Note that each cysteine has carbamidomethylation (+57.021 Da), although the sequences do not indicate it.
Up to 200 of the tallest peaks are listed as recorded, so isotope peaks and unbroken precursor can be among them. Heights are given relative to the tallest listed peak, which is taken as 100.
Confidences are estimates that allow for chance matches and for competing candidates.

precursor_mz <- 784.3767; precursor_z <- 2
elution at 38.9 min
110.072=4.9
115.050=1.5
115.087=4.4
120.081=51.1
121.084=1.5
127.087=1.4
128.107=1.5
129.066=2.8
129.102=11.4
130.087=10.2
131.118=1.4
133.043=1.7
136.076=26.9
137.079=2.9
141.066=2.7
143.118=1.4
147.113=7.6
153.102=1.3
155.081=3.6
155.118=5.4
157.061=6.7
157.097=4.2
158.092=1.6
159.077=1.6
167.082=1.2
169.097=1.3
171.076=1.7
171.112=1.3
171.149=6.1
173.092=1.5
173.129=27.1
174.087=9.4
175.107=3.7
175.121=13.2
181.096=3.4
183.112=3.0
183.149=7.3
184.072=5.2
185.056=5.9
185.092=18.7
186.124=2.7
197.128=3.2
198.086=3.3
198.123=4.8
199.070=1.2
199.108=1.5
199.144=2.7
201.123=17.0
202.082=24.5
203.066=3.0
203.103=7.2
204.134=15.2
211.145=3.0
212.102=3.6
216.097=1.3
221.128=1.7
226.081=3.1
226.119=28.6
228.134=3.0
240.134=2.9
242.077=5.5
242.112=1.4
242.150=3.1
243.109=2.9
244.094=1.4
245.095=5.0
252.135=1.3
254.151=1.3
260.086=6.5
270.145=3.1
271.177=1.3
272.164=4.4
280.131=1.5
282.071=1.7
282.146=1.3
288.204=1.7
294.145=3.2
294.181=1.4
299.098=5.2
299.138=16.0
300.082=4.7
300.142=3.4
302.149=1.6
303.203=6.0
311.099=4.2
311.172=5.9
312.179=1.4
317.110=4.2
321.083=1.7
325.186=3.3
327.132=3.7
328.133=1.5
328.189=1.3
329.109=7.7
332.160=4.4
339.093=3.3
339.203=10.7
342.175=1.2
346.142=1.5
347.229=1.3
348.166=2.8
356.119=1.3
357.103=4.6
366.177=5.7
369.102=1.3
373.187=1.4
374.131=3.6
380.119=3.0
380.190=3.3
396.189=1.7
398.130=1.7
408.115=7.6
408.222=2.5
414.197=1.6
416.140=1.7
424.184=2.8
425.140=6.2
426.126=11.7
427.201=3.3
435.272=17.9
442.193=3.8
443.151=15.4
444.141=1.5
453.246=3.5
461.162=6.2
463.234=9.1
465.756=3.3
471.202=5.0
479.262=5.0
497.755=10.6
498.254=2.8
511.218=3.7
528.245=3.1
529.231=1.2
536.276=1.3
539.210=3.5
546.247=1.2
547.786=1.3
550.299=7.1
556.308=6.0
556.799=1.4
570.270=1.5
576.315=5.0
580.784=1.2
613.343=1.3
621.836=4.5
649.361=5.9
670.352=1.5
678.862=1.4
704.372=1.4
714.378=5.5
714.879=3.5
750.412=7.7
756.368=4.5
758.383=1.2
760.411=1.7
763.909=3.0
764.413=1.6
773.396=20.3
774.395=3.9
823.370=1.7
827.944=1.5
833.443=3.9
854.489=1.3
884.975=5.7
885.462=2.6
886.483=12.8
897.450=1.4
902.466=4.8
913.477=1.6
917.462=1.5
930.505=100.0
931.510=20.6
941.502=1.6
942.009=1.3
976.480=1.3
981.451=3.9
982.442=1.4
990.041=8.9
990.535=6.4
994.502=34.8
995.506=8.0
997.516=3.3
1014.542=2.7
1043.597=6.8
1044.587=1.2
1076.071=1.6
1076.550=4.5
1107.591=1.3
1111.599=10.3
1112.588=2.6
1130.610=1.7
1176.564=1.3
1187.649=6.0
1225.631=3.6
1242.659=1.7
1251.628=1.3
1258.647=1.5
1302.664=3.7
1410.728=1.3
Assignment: NSDGSIPM[Oxidation]TVDFIR
Match confidence: 99%
Elemental formula: C66H106N18O24S
Monoisotopic mass: 1566.7348 Da
Bond coverage: 12 of 13
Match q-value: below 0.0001
Organism: Felis catus
Order not fixed by the main ion series: N1-S2
Annotated peaks:
930.505: y(8)-CH4SO+
120.081: immonium F
994.502: y(8)+
202.082: b(2)+
931.510: y(8)-CH4SO+ M+1
435.272: y(3)+
443.151: b(5)-H2O+
175.121: y(1)+
497.755: y(8)++
174.087: a(2)+
995.506: y(8)+ M+1
750.412: y(6)+
550.299: y(4)+
260.086: int SDG
461.162: b(5)+
1187.649: y(11)-CH4SO+
185.056: b(2)-NH3+
649.361: y(5)+
242.077: int SDG-H2O
184.072: b(2)-H2O+
299.098: b(3)-H2O+
300.082: b(3)-NH3+
357.103: b(4)-NH3+
317.110: b(3)+
1302.664: y(12)-CH4SO+
374.131: b(4)+
465.756: y(8)-CH4SO++
498.254: y(8)++ M+1
288.204: y(2)+
158.092: y(1)-NH3+
346.142: int PM[Oxidation]T
121.084: immonium F M+1
444.141: b(5)-NH3+
328.133: int PM[Oxidation]T-H2O
897.450: y(7)+
356.119: b(4)-H2O+
1107.591: y(9)+
271.177: y(2)-NH3+

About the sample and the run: Sample from Felis catus. Experimental condition: material: brain tissue; health: healthy. The digestion used trypsin. Instrument: Q Exactive HF (fragmentation by HCD).